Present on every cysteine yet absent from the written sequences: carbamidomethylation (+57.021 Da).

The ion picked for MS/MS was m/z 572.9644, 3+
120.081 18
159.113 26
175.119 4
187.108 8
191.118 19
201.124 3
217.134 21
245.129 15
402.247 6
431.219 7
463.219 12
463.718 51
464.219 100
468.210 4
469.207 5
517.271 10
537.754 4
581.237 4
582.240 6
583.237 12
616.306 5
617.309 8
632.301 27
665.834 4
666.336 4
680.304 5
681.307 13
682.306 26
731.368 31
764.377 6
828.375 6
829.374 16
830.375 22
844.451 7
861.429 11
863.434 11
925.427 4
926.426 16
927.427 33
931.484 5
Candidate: SVLSPSTNSLVDDQVR, probability 99%
Molecular formula: C71H121N21O28; Calculated monoisotopic mass: 1715.8690 Da; Precursor mass error: +1.4 ppm; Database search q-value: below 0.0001; Protein match: SLH domain-containing protein (KIW84_012805, A0A9D5BIE7); Protein positions: 397-412; Neutral mass: 1715.871 Da; Residues the ladder does not order: S1-V2, L3-S4, S6-N8, Q14-V15
Annotated peaks:
mz,ion
159.113,a2
175.119,y1
187.108,b2
402.247,y3
517.271,y4
617.309,y11++
632.301,y5
665.834,y12++
666.336,y12++ iso1
731.368,y6
844.451,y7
931.484,y8

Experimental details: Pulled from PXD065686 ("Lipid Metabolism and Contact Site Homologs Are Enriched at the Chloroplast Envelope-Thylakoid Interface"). The sample derives from Lathyrus oleraceus. Sample details: material: chloroplast membrane fraction; extract: sucrose gradient membrane fraction, in-gel tryptic digest. Protease: trypsin. The data come from Orbitrap Eclipse.